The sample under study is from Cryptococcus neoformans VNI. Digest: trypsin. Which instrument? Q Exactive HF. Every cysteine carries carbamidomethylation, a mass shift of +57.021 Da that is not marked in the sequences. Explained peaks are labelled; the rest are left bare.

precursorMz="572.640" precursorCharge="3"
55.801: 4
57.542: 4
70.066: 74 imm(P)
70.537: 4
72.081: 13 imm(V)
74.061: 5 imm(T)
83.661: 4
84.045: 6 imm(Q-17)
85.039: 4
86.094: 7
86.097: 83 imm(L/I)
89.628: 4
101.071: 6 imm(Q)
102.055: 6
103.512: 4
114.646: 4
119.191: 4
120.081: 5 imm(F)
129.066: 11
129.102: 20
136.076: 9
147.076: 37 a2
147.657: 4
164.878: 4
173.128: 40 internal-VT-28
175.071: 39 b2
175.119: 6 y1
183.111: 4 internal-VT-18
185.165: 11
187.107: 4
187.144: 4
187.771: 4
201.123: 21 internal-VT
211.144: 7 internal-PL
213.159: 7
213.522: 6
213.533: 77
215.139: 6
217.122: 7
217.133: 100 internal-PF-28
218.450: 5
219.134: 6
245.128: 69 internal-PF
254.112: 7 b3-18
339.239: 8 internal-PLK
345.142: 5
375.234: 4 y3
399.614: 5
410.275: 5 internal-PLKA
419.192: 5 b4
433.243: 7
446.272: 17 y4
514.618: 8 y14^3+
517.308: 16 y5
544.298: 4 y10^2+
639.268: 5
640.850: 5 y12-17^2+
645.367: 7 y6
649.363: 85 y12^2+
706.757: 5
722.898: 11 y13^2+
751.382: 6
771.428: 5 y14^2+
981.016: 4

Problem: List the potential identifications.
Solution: SSPFPLKADQQAAVTR
Probability: 99%
Other possibilities: -